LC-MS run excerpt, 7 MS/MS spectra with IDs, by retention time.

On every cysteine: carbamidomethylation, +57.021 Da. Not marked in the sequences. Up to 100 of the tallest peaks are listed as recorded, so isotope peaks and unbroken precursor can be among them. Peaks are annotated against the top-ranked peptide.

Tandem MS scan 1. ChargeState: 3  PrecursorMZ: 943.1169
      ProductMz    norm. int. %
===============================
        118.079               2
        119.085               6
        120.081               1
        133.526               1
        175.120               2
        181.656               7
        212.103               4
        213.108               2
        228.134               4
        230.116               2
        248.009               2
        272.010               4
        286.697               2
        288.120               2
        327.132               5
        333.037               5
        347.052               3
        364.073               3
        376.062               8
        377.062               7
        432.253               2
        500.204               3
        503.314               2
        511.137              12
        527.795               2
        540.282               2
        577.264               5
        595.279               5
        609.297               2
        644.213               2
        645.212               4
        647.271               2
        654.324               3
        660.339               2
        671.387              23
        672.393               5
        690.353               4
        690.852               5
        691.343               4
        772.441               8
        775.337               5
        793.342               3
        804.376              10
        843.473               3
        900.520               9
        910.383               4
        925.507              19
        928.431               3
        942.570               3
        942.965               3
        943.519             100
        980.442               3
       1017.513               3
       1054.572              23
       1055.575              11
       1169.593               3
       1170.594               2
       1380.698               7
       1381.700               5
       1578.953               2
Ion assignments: [(175.120, "y_1 +R"), (432.253, "y_4 +GSI"), (671.387, "y_7 +PAA"), (772.441, "y_8 +T"), (843.473, "y_9 +A"), (1054.572, "y_11 +PN"), (527.795, "y_11++"), (1169.593, "y_12 +D"), (1380.698, "y_14 +PN"), (690.852, "y_14++"), (1017.513, "y_21++"), (230.116, "b_2 +QT"), (793.342, "b_7"), (212.103, "b_2-H2O"), (500.204, "b_5-NH3"), (647.271, "b_6-NH3"), (775.337, "b_7-H2O"), (288.120, "int. SEA"), (327.132, "int. PND"), (540.282, "int. PVGSQA"), (120.081, "F immonium"), (672.393, "y_7 M+1"), (1055.575, "y_11 M+1"), (1170.594, "y_12 M+1"), (1381.700, "y_14 M+1")]
Candidates, best first:
1. QTSEAFEPVGSQANPNDPNATPAAGSIR picked at isotope +1	90%

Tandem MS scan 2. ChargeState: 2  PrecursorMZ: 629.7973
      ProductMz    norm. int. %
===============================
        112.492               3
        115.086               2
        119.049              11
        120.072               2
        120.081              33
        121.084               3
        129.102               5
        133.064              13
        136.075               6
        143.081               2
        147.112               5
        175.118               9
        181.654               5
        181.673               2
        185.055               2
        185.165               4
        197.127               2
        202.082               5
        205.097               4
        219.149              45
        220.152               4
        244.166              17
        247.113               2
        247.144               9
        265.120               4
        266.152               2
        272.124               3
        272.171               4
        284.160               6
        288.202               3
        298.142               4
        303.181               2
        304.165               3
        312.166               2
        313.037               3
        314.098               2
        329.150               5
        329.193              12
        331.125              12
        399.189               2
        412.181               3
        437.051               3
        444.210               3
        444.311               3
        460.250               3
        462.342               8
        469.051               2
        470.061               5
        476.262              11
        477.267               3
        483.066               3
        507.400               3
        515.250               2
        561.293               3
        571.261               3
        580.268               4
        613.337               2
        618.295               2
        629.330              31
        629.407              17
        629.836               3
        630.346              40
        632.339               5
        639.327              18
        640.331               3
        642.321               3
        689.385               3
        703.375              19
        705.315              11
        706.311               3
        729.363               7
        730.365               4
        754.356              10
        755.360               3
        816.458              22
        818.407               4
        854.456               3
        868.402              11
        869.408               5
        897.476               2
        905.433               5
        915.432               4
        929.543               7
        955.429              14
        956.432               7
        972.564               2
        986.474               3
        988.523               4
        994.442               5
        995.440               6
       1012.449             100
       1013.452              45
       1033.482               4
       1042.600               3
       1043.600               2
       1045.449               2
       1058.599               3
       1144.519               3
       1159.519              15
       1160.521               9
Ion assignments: [(175.118, "y_1 +R"), (272.171, "y_2 +P"), (329.193, "y_3 +G"), (476.262, "y_4 +F"), (639.327, "y_5 +Y"), (754.356, "y_6 +D"), (868.402, "y_7 +N"), (955.429, "y_8 +S"), (1012.449, "y_9 +G"), (1159.519, "y_10 +F"), (580.268, "y_10++"), (247.144, "b_2 +VF"), (304.165, "b_3 +G"), (312.166, "y_3-NH3"), (994.442, "y_9-H2O"), (571.261, "y_10-H2O++"), (219.149, "a_2"), (202.082, "int. SN"), (205.097, "int. FG"), (120.081, "F immonium"), (136.075, "Y immonium"), (121.084, "F immonium M+1"), (220.152, "a_2 M+1"), (477.267, "y_4 M+1"), (640.331, "y_5 M+1"), (755.360, "y_6 M+1"), (869.408, "y_7 M+1"), (956.432, "y_8 M+1"), (995.440, "y_9-H2O M+1"), (1013.452, "y_9 M+1"), (1160.521, "y_10 M+1")]
Candidates, best first:
1. VFGSNDYFGPR	99%

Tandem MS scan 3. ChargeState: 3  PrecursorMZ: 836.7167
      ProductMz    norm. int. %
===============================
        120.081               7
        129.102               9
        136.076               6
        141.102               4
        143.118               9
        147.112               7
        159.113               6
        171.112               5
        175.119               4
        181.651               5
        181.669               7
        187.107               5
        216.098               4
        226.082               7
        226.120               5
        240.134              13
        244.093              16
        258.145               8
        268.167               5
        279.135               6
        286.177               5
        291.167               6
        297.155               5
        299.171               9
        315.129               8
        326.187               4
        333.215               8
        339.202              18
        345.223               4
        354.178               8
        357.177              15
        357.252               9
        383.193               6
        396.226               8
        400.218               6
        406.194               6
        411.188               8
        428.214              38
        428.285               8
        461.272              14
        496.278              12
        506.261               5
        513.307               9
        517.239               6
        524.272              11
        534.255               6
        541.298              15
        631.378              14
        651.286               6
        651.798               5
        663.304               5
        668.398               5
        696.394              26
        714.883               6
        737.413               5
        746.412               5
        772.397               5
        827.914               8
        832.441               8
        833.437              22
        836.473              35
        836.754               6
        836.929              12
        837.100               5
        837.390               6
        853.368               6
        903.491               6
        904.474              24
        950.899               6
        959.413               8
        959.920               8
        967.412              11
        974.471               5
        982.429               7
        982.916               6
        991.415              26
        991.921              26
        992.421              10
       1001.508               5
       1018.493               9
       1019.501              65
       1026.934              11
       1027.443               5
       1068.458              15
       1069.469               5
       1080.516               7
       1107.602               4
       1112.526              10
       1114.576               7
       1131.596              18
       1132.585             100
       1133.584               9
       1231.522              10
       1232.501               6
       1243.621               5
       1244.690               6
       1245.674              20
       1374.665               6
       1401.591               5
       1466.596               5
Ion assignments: [(147.112, "y_1 +K"), (291.167, "y_3 +GS"), (406.194, "y_4 +D"), (534.255, "y_5 +Q"), (853.368, "y_7 +W[Trp->Kynurenin]E"), (967.412, "y_8 +N"), (1068.458, "y_9 +T"), (1231.522, "y_10 +Y"), (991.415, "y_18++"), (1026.934, "y_19++ +A"), (171.112, "b_2 +GI"), (258.145, "b_3 +S"), (129.102, "y_1-H2O"), (1401.591, "y_12-CH4SO"), (959.413, "y_18-CH4SO++"), (240.134, "b_3-H2O"), (339.202, "b_4-H2O"), (143.118, "a_2"), (136.076, "Y immonium"), (959.920, "y_18-CH4SO++ M+1"), (991.921, "y_18++ M+1"), (992.421, "y_18++ M+2"), (1027.443, "y_19++ M+1"), (1069.469, "y_9 M+1")]
Candidates, best first:
1. GISVVAPAGGAYSM[Oxidation]YTNW[Trp->Kynurenin]EQDGSK	90%

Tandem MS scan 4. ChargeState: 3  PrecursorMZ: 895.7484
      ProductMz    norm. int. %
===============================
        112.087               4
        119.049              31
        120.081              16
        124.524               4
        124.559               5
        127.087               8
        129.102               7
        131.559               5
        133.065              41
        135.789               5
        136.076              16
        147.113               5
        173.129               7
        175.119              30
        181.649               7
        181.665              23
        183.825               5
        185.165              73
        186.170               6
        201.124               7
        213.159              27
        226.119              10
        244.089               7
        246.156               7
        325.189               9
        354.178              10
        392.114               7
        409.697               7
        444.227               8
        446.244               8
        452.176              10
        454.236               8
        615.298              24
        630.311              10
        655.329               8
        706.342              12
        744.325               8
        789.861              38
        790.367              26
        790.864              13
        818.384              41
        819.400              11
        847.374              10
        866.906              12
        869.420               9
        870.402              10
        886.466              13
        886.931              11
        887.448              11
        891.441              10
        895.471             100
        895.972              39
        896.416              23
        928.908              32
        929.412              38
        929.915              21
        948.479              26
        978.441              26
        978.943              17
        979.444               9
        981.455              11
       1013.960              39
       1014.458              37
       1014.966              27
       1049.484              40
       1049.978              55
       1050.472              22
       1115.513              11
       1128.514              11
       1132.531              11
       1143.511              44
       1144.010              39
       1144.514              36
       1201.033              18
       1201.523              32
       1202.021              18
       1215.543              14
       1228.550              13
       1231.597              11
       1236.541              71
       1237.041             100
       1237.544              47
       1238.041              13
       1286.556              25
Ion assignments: [(175.119, "y_1 +R"), (446.244, "y_3 +RD"), (615.298, "y_11++"), (789.861, "y_14++ +FSD"), (847.374, "y_15++ +D"), (928.908, "y_16++ +Y"), (978.441, "y_17++ +V"), (1013.960, "y_18++ +A"), (1049.484, "y_19++ +A"), (1143.511, "y_21++ +GM"), (1201.033, "y_22++ +D"), (1236.541, "y_23++ +A"), (213.159, "b_2 +LV"), (869.420, "y_8-H2O"), (870.402, "y_8-NH3"), (185.165, "a_2"), (226.119, "int. PGA"), (325.189, "int. VPGA"), (112.087, "R-NH3 immonium"), (120.081, "F immonium"), (136.076, "Y immonium"), (186.170, "a_2 M+1"), (790.367, "y_14++ M+1"), (790.864, "y_14++ M+2"), (929.412, "y_16++ M+1"), (929.915, "y_16++ M+2"), (978.943, "y_17++ M+1"), (979.444, "y_17++ M+2"), (1014.458, "y_18++ M+1"), (1014.966, "y_18++ M+2"), (1049.978, "y_19++ M+1"), (1050.472, "y_19++ M+2"), (1144.010, "y_21++ M+1"), (1144.514, "y_21++ M+2"), (1237.041, "y_23++ M+1"), (1237.544, "y_23++ M+2"), (1238.041, "y_23++ M+3")]
Candidates, best first:
1. LVADGMAAVYDFSDNEVPGATDRDR picked at isotope +1	99%

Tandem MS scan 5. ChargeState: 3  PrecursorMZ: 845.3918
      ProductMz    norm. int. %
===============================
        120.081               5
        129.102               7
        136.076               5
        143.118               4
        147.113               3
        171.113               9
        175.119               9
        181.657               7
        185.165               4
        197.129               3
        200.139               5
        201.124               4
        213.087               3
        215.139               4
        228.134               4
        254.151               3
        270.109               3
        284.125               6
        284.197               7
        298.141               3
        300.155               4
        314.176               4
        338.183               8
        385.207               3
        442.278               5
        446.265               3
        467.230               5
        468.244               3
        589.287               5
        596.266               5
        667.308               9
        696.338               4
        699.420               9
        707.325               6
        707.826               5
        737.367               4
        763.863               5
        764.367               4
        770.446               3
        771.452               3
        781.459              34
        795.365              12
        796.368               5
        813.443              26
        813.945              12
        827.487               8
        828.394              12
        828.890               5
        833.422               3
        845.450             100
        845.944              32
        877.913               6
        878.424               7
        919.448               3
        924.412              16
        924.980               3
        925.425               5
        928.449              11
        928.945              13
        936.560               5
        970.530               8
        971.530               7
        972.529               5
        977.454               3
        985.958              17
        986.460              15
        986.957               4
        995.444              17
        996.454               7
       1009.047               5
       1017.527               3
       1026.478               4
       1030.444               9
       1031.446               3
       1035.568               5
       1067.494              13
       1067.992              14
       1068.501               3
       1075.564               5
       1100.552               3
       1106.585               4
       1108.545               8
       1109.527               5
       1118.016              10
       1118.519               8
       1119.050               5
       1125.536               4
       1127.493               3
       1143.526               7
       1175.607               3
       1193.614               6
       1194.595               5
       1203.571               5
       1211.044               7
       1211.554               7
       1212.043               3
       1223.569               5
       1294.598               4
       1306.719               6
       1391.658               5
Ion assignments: [(175.119, "y_1 +R"), (338.183, "y_2 +Y"), (467.230, "y_3 +E"), (596.266, "y_4 +E"), (667.308, "y_5 +A"), (795.365, "y_6 +Q"), (924.412, "y_7 +E"), (995.444, "y_8 +A"), (1108.545, "y_9 +L"), (1223.569, "y_10 +D"), (1294.598, "y_11 +A"), (1391.658, "y_12 +P"), (696.338, "y_12++"), (828.394, "y_14++ +E[Cation:Na]I"), (877.913, "y_15++ +V"), (928.449, "y_16++ +T"), (985.958, "y_17++ +D"), (1067.494, "y_18++ +Y"), (1118.016, "y_19++ +T"), (1211.044, "y_21++ +GE"), (171.113, "b_2 +LG"), (300.155, "b_3 +E"), (1030.444, "b_9"), (1143.526, "b_10 +I"), (919.448, "y_16-H2O++"), (977.454, "y_17-NH3++"), (1125.536, "b_10-H2O"), (143.118, "a_2"), (201.124, "int. TV"), (284.125, "int. PAD"), (314.176, "int. LAE"), (136.076, "Y immonium"), (796.368, "y_6 M+1"), (828.890, "y_14++ M+1"), (928.945, "y_16++ M+1"), (986.460, "y_17++ M+1"), (986.957, "y_17++ M+2"), (996.454, "y_8 M+1"), (1031.446, "b_9 M+1"), (1067.992, "y_18++ M+1"), (1068.501, "y_18++ M+2"), (1118.519, "y_19++ M+1"), (1211.554, "y_21++ M+1")]
Candidates, best first:
1. LGETYDTVEIPADLAEQAEEYR plus a sodium ion in place of a proton (+21.982 Da), site not determined	90%

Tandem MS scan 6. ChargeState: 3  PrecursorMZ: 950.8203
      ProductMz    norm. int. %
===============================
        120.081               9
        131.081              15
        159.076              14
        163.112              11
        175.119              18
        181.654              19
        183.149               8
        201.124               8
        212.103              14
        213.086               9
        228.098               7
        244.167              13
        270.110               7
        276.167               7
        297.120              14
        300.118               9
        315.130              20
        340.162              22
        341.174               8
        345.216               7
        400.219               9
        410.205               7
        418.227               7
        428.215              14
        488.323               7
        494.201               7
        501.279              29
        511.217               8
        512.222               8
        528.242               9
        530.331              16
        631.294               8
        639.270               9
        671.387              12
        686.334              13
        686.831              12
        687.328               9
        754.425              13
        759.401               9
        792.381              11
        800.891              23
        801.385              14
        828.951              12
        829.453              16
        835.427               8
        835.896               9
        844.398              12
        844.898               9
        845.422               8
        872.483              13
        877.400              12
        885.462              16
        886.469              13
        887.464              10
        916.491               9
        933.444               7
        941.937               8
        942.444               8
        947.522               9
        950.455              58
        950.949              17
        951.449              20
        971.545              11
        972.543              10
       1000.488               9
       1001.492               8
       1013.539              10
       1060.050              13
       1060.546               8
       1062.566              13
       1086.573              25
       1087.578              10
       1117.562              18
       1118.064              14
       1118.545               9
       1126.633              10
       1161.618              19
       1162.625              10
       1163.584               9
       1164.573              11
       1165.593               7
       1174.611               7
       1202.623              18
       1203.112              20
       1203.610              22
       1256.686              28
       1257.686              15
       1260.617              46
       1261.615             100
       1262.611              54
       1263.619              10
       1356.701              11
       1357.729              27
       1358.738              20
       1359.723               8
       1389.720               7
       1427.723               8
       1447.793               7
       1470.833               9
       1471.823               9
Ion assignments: [(244.167, "y_2 +PK"), (345.216, "y_3 +T"), (530.331, "y_5 +GK"), (759.401, "y_7 +ND"), (872.483, "y_8 +L"), (971.545, "y_9 +V"), (1086.573, "y_10 +D"), (1256.686, "y_12 +GI"), (1357.729, "y_13 +T"), (1470.833, "y_14 +I"), (916.491, "y_17++ +VFD"), (1060.050, "y_20++ +GTE"), (1117.562, "y_21++ +D"), (1202.623, "y_23++ +GL"), (159.076, "b_2 +SA"), (1165.593, "y_22-NH3++"), (228.098, "b_3-H2O"), (315.130, "b_4-H2O"), (428.215, "b_5-H2O"), (131.081, "a_2"), (120.081, "F immonium"), (972.543, "y_9 M+1"), (1060.546, "y_20++ M+1"), (1087.578, "y_10 M+1"), (1118.064, "y_21++ M+1"), (1257.686, "y_12 M+1"), (1358.738, "y_13 M+1")]
Candidates, best first:
1. SASSLGLDGTEVFDITGIDVLNDGKTPK picked at isotope +1	99%

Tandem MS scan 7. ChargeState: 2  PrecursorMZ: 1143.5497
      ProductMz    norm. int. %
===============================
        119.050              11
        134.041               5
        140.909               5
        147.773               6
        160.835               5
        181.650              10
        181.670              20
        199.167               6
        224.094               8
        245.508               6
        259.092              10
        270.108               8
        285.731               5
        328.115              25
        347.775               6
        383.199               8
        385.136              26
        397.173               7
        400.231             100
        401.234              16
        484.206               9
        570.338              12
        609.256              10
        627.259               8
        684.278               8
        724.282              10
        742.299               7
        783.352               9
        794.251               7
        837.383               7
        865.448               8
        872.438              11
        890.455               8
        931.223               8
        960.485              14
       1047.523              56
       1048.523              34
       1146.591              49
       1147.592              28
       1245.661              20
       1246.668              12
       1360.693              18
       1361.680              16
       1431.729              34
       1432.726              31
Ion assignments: [(400.231, "y_4"), (570.338, "y_6 +GI"), (960.485, "y_9 +AW[Dioxidation]T"), (1047.523, "y_10 +S"), (1146.591, "y_11 +V"), (1245.661, "y_12 +V"), (1360.693, "y_13 +D"), (1431.729, "y_14 +A"), (259.092, "b_2 +EE"), (627.259, "b_6"), (742.299, "b_7 +D"), (383.199, "y_4-NH3"), (872.438, "y_8-NH3"), (397.173, "b_4-H2O"), (609.256, "b_6-H2O"), (724.282, "b_7-H2O"), (270.108, "int. GPD"), (328.115, "int. PDD"), (385.136, "int. GPDD"), (401.234, "y_4 M+1"), (1048.523, "y_10 M+1"), (1147.592, "y_11 M+1"), (1246.668, "y_12 M+1"), (1432.726, "y_14 M+1")]
Candidates, best first:
1. EEVGPDDIADVVSAW[Dioxidation]TGIPAGR	85%

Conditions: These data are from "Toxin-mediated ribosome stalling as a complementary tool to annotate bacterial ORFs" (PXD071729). Organism: Mycobacterium tuberculosis H37Rv. The protein sample was treated with trypsin for digestion. Spectra were acquired on Orbitrap Eclipse.